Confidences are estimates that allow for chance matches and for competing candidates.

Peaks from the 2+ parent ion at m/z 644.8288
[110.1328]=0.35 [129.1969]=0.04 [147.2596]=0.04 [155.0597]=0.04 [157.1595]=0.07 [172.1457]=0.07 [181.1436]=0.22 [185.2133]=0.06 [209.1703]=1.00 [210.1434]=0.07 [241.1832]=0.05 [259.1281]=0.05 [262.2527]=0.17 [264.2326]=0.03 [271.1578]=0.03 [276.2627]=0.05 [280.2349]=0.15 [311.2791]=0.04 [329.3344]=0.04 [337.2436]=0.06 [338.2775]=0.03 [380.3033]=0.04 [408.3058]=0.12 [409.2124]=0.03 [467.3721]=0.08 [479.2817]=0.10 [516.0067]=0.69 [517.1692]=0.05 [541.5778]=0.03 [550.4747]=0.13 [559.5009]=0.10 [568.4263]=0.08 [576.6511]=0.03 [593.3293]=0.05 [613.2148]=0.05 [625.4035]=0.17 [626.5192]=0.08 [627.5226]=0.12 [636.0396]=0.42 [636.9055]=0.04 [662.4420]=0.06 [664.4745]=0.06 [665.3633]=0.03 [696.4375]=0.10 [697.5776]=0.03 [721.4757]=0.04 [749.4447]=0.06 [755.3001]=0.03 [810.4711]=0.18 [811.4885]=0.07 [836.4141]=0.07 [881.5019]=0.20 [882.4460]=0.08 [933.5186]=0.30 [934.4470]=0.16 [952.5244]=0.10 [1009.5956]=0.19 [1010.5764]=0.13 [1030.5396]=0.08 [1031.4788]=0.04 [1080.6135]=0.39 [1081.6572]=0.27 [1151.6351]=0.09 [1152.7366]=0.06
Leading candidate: HAAGAANAGPAAGPR (possible, 60%)
Annotated peaks: none made

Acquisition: Conditions of this sample: run type: standard. Fragmentation type: HCD. Material: synthetic peptides.